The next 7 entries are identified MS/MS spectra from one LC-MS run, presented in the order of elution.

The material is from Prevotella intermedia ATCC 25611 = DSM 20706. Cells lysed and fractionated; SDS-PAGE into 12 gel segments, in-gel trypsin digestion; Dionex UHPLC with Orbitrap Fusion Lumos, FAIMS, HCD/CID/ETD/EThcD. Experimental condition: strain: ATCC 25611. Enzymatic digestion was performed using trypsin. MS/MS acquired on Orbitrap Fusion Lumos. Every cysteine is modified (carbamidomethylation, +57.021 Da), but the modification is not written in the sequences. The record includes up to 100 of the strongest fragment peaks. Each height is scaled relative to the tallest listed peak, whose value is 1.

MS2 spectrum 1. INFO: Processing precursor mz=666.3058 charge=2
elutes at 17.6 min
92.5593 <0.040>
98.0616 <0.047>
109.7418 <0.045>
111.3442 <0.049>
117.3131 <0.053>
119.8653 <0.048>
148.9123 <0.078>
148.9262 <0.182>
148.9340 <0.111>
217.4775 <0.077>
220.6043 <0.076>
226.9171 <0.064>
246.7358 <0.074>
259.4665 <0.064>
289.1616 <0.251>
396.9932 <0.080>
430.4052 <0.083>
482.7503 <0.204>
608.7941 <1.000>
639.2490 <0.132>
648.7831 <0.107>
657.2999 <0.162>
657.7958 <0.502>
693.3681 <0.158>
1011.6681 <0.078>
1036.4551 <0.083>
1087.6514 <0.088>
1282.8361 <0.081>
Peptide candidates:
1. DHDRDKFENR 0.90
Molecular formula: C54H82N20O20 | Monoisotopic mass: 1330.6014 Da | Cleavages seen: 4 of 9 | Taxon: Prevotella intermedia
Ion assignments: [(608.7941, "y9++"), (657.7958, "precursor-NH3++"), (289.1616, "y2+"), (482.7503, "y7++"), (657.2999, "precursor-H2O++"), (693.3681, "y5+"), (639.2490, "b5+")]

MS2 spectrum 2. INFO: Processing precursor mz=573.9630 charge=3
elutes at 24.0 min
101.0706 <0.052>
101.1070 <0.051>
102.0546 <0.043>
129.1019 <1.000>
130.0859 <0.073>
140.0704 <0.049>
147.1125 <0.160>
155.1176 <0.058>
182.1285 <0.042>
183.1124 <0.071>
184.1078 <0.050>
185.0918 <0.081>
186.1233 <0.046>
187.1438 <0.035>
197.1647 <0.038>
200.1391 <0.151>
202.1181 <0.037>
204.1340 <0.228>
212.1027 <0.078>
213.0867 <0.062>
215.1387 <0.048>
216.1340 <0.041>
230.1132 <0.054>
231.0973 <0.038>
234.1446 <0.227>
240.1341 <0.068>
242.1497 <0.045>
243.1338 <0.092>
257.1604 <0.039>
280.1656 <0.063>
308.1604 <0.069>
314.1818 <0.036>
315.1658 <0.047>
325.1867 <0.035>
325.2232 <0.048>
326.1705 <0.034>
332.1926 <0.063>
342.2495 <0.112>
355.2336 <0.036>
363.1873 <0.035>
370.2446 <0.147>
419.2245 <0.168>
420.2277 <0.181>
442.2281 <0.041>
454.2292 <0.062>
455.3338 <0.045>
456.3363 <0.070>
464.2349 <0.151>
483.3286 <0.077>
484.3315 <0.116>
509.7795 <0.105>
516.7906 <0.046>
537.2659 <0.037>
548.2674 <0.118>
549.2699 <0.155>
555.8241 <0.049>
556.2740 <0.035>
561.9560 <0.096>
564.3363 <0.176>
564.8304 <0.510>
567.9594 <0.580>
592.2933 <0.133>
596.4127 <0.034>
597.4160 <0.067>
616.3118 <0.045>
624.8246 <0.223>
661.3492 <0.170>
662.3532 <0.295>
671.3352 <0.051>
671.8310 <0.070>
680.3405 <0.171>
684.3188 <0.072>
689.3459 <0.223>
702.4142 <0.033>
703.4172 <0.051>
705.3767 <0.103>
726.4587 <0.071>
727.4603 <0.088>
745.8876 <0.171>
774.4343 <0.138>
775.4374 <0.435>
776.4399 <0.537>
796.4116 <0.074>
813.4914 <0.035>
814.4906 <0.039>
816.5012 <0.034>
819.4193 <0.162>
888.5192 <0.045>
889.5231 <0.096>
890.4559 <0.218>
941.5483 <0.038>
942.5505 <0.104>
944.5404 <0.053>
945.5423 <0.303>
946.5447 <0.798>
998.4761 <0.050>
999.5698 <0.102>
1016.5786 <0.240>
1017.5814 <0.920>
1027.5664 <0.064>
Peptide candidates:
1. QTLETEKANLQTESK 0.99
Molecular formula: C71H122N20O29 | Monoisotopic mass: 1718.8687 Da | Cleavages seen: 13 of 14
Ion assignments: [(129.1019, "y1-H2O+"), (567.9594, "precursor-H2O+++"), (234.1446, "y2+"), (624.8246, "y11++"), (689.3459, "y12++"), (890.4559, "y8+"), (680.3405, "y12-H2O++"), (745.8876, "y13++"), (819.4193, "y7+"), (147.1125, "y1+"), (464.2349, "y4+"), (592.2933, "y5+"), (509.7795, "y9++"), (705.3767, "y6+"), (212.1027, "b2-H2O+"), (796.4116, "y14++"), (130.0859, "y1-NH3+"), (684.3188, "b6-H2O+"), (213.0867, "b2-NH3+"), (454.2292, "b4-H2O+"), (230.1132, "b2+"), (101.0706, "a1+"), (101.1070, "Imm-K"), (998.4761, "b9-NH3+"), (616.3118, "y11-NH3++"), (102.0546, "Imm-E"), (216.1340, "y2-H2O+"), (442.2281, "b8-H2O++"), (202.1181, "a2+"), (314.1818, "int KAN"), (363.1873, "y3+"), (325.1867, "b3-H2O+"), (326.1705, "b3-NH3+")]

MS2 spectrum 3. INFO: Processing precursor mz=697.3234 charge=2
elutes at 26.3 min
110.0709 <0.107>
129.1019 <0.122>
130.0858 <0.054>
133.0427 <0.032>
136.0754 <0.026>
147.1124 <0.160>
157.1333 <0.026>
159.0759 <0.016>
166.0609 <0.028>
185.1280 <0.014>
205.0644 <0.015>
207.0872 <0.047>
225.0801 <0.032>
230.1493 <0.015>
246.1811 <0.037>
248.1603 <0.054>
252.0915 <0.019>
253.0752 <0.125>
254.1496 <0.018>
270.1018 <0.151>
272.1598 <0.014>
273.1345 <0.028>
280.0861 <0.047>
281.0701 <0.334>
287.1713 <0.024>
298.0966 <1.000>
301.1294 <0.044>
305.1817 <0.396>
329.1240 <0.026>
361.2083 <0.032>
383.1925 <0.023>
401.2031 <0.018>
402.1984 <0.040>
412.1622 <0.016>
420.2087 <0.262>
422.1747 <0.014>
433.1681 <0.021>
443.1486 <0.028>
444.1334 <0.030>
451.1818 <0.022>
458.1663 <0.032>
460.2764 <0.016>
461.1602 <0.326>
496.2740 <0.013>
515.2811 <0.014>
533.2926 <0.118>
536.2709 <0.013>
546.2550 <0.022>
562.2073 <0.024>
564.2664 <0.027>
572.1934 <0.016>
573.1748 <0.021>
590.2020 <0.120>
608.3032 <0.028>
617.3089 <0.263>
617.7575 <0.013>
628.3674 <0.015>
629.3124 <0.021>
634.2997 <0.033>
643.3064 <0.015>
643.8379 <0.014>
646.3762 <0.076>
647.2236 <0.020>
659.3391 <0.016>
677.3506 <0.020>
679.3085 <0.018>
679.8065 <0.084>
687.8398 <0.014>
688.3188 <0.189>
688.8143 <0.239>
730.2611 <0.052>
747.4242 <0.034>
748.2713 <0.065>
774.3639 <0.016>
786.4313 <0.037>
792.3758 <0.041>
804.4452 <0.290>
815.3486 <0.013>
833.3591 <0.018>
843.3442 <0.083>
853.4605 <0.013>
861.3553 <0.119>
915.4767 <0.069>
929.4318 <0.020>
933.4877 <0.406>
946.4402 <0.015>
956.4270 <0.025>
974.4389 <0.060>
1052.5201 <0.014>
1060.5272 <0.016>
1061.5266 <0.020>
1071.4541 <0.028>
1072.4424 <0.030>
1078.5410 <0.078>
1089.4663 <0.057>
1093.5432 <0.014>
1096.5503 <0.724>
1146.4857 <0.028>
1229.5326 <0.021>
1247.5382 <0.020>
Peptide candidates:
1. CHYEGTLIDGTK 0.99
Molecular formula: C59H92N16O21S | Monoisotopic mass: 1392.6344 Da | Cleavages seen: 11 of 11
Ion assignments: [(298.0966, "b2+"), (1096.5503, "y10+"), (933.4877, "y9+"), (305.1817, "y3+"), (461.1602, "b3+"), (804.4452, "y8+"), (617.3089, "y11++"), (420.2087, "y4+"), (688.8143, "precursor-NH3++"), (688.3188, "precursor-H2O++"), (147.1124, "y1+"), (270.1018, "a2+"), (129.1019, "y1-H2O+"), (590.2020, "b4+"), (861.3553, "b7+"), (533.2926, "y5+"), (110.0709, "Imm-H"), (843.3442, "b7-H2O+"), (1078.5410, "y10-H2O+"), (646.3762, "y6+"), (915.4767, "y9-H2O+"), (748.2713, "b6+"), (974.4389, "b8+"), (1089.4663, "b9+"), (130.0858, "y1-NH3+"), (248.1603, "y2+"), (730.2611, "b6-H2O+"), (280.0861, "b2-H2O+"), (301.1294, "int HY"), (402.1984, "y4-H2O+"), (786.4313, "y8-H2O+"), (747.4242, "y7+"), (133.0427, "a1+"), (608.3032, "y11-H2O++"), (1146.4857, "b10+"), (1071.4541, "b9-H2O+"), (273.1345, "int HY-CO"), (443.1486, "b3-H2O+"), (136.0754, "Imm-Y"), (956.4270, "b8-H2O+"), (287.1713, "y3-H2O+"), (562.2073, "a4+"), (451.1818, "int YEGT"), (1229.5326, "b11-H2O+"), (433.1681, "a3+"), (647.2236, "b5+"), (1247.5382, "b11+"), (833.3591, "a7+"), (254.1496, "int GTL-H2O"), (401.2031, "int EGTL"), (572.1934, "b4-H2O+"), (159.0759, "int GT"), (230.1493, "y2-H2O+"), (628.3674, "y6-H2O+"), (946.4402, "a8+"), (422.1747, "b7-H2O++"), (515.2811, "y5-H2O+"), (272.1598, "int GTL")]

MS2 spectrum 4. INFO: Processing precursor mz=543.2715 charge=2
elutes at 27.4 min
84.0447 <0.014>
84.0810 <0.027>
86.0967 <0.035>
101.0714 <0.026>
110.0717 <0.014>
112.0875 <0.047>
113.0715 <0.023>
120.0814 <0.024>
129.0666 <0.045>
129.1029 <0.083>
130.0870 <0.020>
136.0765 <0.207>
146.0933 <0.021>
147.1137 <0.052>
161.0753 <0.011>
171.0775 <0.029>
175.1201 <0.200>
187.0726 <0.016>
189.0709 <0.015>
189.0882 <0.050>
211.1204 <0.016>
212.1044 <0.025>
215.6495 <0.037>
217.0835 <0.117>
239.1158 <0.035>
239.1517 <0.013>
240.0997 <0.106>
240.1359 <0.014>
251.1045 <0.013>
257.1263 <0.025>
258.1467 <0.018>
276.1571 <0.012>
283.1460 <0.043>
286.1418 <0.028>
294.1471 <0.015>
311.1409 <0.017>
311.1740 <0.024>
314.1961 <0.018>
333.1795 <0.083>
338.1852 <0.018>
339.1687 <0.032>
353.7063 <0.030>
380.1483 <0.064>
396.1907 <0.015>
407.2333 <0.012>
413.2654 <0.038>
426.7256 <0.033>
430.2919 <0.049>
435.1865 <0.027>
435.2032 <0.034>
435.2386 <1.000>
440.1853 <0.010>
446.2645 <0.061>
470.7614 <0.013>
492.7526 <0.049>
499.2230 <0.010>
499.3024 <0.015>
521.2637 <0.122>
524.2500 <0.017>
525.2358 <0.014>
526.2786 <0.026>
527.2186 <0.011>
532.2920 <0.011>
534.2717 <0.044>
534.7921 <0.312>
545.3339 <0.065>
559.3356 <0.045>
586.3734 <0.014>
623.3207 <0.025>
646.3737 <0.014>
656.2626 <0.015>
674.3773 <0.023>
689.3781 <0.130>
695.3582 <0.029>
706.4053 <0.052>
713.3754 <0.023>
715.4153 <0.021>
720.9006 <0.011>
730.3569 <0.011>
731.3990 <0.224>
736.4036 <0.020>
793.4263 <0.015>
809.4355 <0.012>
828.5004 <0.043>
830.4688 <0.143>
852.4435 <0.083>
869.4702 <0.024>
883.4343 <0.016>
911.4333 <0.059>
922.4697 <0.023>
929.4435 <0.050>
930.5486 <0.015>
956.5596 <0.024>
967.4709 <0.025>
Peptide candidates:
1. TDYFEVRR 0.99
Molecular formula: C48H72N14O15 | Monoisotopic mass: 1084.5302 Da | Cleavages seen: 6 of 7
Ion assignments: [(435.2386, "y6++"), (136.0765, "Imm-Y"), (175.1201, "y1+"), (689.3781, "y5-NH3+"), (217.0835, "b2+"), (852.4435, "y6-NH3+"), (380.1483, "b3+"), (911.4333, "b7+"), (706.4053, "y5+"), (189.0882, "a2+"), (430.2919, "y3+"), (492.7526, "y7++"), (112.0875, "Imm-R-NH3"), (559.3356, "y4+"), (534.2717, "precursor-H2O++"), (283.1460, "int YF-CO"), (413.2654, "y3-NH3+"), (426.7256, "y6-NH3++"), (353.7063, "y5++"), (967.4709, "y7-NH3+"), (120.0814, "Imm-F"), (869.4702, "y6+"), (314.1961, "y2-NH3+"), (311.1409, "int YF"), (883.4343, "a7+"), (656.2626, "b5+"), (84.0447, "Imm-E-H2O"), (532.2920, "int FEVR"), (527.2186, "b4+"), (440.1853, "int YFE"), (499.2230, "a4+")]
Likely co-fragmented peptide: QQVGEVLGEK, 2+, precursor 543.79. Ions: y1+ 147.1137, b2+ 257.1263, y2+ 276.1571, y3+ 333.1795, y4+ 446.2645, y5+ 545.3339, y6+ 674.3773, y7+ 731.3990, y8+ 830.4688

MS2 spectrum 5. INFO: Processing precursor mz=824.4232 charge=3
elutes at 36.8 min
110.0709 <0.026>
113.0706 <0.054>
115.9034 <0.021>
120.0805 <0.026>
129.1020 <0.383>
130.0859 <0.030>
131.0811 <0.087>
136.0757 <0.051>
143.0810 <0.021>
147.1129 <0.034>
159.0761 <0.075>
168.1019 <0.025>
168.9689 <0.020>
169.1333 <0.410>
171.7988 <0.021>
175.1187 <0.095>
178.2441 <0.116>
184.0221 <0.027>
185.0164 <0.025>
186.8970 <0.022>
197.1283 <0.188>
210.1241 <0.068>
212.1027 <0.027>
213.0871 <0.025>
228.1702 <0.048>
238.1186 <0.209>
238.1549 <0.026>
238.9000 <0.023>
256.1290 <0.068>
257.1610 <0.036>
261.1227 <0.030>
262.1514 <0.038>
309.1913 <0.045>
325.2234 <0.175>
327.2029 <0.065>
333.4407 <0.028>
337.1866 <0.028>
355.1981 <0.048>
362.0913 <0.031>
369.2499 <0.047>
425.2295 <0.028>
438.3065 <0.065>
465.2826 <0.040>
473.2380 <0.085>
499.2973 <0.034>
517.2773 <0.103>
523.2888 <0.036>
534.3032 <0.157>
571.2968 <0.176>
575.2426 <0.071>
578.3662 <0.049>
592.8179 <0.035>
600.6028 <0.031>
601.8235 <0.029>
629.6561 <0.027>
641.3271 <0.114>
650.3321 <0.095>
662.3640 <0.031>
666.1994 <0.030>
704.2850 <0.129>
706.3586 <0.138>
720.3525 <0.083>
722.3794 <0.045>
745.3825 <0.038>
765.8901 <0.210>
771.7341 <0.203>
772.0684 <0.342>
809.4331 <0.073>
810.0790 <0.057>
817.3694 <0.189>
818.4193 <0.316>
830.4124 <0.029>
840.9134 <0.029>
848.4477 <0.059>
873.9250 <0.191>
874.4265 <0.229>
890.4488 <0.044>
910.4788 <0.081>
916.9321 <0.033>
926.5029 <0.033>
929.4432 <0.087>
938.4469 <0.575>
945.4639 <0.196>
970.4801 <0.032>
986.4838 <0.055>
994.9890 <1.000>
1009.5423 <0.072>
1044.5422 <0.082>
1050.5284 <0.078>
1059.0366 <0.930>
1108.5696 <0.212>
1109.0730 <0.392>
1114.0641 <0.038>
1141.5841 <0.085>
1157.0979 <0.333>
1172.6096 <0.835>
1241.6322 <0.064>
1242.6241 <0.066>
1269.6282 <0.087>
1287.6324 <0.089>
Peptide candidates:
1. GTPVKIESESRNYVTFEPYVR 0.99
Molecular formula: C111H171N29O35 | Monoisotopic mass: 2470.2492 Da | Cleavages seen: 12 of 20
Ion assignments: [(994.9890, "y16++"), (1059.0366, "y17++"), (938.4469, "y15++"), (169.1333, "int PV-CO"), (1109.0730, "y18++ iso1"), (772.0684, "y19+++ iso1"), (1157.0979, "y19++"), (818.4193, "precursor-H2O+++"), (874.4265, "y14++ iso1"), (1108.5696, "y18++"), (765.8901, "y12++"), (238.1186, "b3-H2O+"), (771.7341, "y19+++"), (873.9250, "y14++"), (197.1283, "int PV"), (325.2234, "int PVK"), (534.3032, "y4+"), (641.3271, "b12-NH3++"), (517.2773, "y4-NH3+"), (175.1187, "y1+"), (1287.6324, "y10+"), (929.4432, "y15-H2O++"), (1269.6282, "y10-H2O+"), (131.0811, "a2+"), (1050.5284, "y17-NH3++"), (159.0761, "b2+"), (256.1290, "b3+"), (327.2029, "a4+"), (438.3065, "int PVKI"), (986.4838, "y16-NH3++"), (136.0757, "Imm-Y"), (578.3662, "b6-H2O+"), (228.1702, "int VK"), (355.1981, "b4+"), (722.3794, "y11++"), (465.2826, "b5-H2O+"), (257.1610, "y2-NH3+"), (592.8179, "b11++"), (261.1227, "int PY"), (830.4124, "y13++"), (337.1866, "b4-H2O+"), (120.0805, "Imm-F")]

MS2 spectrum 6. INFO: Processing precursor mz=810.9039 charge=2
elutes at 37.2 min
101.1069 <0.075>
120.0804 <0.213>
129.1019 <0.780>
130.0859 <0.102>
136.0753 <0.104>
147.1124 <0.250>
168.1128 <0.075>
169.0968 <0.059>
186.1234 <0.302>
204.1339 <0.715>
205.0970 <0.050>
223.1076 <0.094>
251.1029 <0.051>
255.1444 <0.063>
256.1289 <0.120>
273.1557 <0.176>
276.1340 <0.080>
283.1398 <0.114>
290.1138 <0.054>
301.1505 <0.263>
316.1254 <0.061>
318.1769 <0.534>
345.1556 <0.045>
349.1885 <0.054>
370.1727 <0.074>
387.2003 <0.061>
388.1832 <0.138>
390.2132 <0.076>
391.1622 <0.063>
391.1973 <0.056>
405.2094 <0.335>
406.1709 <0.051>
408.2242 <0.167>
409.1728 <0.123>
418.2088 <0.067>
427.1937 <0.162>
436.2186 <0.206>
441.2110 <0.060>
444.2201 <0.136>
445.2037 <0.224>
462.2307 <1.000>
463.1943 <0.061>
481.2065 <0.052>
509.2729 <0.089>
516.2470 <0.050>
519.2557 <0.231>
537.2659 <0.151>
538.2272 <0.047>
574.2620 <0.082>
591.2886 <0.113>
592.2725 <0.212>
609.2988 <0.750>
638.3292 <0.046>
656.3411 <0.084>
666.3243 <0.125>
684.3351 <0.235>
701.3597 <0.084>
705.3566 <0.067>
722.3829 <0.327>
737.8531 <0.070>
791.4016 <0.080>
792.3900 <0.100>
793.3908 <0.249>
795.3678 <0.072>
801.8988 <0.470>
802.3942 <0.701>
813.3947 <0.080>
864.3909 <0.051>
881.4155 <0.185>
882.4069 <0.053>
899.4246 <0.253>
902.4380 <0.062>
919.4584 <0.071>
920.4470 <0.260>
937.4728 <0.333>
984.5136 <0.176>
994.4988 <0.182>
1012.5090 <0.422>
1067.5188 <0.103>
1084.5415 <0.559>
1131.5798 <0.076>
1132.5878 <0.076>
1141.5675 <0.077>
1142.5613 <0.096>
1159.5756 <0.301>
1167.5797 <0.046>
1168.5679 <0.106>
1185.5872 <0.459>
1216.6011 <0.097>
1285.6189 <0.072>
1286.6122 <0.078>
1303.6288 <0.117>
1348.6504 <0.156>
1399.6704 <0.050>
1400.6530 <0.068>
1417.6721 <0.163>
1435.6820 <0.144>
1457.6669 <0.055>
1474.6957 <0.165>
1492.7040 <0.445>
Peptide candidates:
1. KGSYTFQSLFGSNGK 0.99
Molecular formula: C73H109N19O23 | Monoisotopic mass: 1619.7944 Da | Cleavages seen: 13 of 14
Ion assignments: [(462.2307, "y5+"), (129.1019, "y1-H2O+"), (609.2988, "y6+"), (204.1339, "y2+"), (802.3942, "precursor-NH3++"), (1084.5415, "y10+"), (318.1769, "y3+"), (801.8988, "precursor-H2O++"), (1185.5872, "y11+"), (1492.7040, "y14+"), (1012.5090, "b9+"), (405.2094, "y4+"), (937.4728, "y9+"), (722.3829, "y7+"), (186.1234, "b2+"), (1159.5756, "b10+"), (301.1505, "y3-NH3+"), (920.4470, "y9-NH3+"), (899.4246, "b8+"), (147.1124, "y1+"), (684.3351, "b6+"), (519.2557, "b5-H2O+"), (445.2037, "y5-NH3+"), (120.0804, "Imm-F"), (592.2725, "y6-NH3+"), (436.2186, "b4+"), (881.4155, "b8-H2O+"), (994.4988, "b9-H2O+"), (273.1557, "b3+"), (984.5136, "a9+"), (408.2242, "a4+"), (1474.6957, "b14+"), (1417.6721, "b13+"), (1348.6504, "y12+"), (537.2659, "b5+"), (1435.6820, "y13+"), (388.1832, "y4-NH3+"), (444.2201, "y5-H2O+"), (666.3243, "b6-H2O+"), (409.1728, "int GSYT"), (256.1289, "b3-NH3+"), (1303.6288, "b12+"), (591.2886, "y6-H2O+"), (1168.5679, "y11-NH3+"), (136.0753, "Imm-Y"), (1067.5188, "y10-NH3+"), (130.0859, "y1-NH3+"), (792.3900, "y8-NH3+"), (1216.6011, "b11+"), (1142.5613, "b10-H2O+ iso1"), (223.1076, "int SY-CO"), (509.2729, "a5+"), (656.3411, "a6+"), (276.1340, "int FQ"), (791.4016, "y8-H2O+"), (1286.6122, "b12-NH3+"), (1141.5675, "b10-H2O+"), (1132.5878, "a10+ iso1"), (1131.5798, "a10+"), (168.1128, "b2-H2O+"), (101.1069, "a1+"), (795.3678, "b7-NH3+"), (1285.6189, "b12-H2O+"), (919.4584, "y9-H2O+"), (737.8531, "b14++"), (1400.6530, "b13-NH3+"), (418.2088, "b4-H2O+"), (705.3566, "y7-NH3+"), (255.1444, "b3-H2O+"), (387.2003, "y4-H2O+"), (316.1254, "int GSNG"), (441.2110, "b8-H2O++"), (169.0968, "b2-NH3+"), (1457.6669, "b14-NH3+"), (406.1709, "int FGSN"), (251.1029, "int SY"), (205.0970, "int FG"), (1399.6704, "b13-H2O+"), (1167.5797, "y11-H2O+")]

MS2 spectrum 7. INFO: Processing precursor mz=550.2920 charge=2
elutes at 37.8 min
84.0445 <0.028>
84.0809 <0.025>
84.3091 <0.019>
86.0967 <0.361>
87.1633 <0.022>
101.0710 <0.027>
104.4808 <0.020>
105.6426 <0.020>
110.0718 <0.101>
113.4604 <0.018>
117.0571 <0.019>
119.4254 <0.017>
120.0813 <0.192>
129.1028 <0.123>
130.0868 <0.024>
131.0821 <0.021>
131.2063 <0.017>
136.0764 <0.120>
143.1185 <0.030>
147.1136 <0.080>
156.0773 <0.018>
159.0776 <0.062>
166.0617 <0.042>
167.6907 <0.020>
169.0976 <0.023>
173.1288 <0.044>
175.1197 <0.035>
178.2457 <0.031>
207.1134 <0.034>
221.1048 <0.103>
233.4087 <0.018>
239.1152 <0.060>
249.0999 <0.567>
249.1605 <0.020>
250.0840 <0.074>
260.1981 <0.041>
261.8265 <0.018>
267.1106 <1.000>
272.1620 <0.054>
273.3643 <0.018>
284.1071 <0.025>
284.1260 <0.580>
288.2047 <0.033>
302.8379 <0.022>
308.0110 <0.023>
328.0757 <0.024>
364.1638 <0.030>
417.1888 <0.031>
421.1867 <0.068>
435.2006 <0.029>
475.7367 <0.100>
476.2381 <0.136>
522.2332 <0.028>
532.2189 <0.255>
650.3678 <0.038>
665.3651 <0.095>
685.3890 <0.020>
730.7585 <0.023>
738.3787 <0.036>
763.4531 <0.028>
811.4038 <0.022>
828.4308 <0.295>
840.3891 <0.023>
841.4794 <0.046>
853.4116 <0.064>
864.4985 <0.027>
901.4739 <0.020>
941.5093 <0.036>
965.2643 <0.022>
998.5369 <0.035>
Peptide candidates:
1. TGIYNGFSIK 0.99
Molecular formula: C51H78N12O15 | Monoisotopic mass: 1098.5710 Da | Cleavages seen: 6 of 9 | Taxon: Prevotella intermedia
Ion assignments: [(86.0967, "Imm-L/I"), (828.4308, "y7+"), (120.0813, "Imm-F"), (129.1028, "y1-H2O+"), (136.0764, "Imm-Y"), (665.3651, "y6+"), (147.1136, "y1+"), (159.0776, "b2+"), (272.1620, "b3+"), (260.1981, "y2+"), (941.5093, "y8+"), (998.5369, "y9+"), (84.0809, "Imm-K-NH3"), (130.0868, "y1-NH3+"), (840.3891, "b8+"), (811.4038, "y7-NH3+"), (131.0821, "a2+")]